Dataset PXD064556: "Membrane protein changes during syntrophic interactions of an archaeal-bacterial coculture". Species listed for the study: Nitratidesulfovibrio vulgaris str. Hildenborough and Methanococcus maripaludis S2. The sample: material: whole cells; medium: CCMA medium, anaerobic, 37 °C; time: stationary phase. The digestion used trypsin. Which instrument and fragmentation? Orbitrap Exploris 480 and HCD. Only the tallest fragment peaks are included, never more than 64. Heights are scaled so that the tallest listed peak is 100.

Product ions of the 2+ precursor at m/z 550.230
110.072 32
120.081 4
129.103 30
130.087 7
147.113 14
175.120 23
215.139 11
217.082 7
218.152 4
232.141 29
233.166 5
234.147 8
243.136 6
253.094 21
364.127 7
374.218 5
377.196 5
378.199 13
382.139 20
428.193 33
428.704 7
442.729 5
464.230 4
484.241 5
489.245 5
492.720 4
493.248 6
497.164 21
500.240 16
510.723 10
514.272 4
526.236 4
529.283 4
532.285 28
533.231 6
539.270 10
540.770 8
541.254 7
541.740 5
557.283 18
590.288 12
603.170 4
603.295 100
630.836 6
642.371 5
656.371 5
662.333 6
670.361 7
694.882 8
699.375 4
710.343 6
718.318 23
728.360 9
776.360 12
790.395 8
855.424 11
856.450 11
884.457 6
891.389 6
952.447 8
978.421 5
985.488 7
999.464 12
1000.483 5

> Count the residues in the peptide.
Number of residues: 9.

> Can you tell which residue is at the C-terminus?
The residue is arginine (R).

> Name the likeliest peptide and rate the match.
DEHDPAMER
Probability correct: 0.99

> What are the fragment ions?
H immonium at 110.07, y1 at 175.12, a2 at 217.08, b3-H2O at 364.13, b3 at 382.14, y7²⁺ at 428.19, y8²⁺ at 492.72, b4 at 497.16, y5 at 603.30, y6 at 718.32

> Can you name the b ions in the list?
b3 and b4.

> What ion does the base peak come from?
Ion y5 is the peak at m/z 603.295: the last 5 residues (PAMER), charge 1+.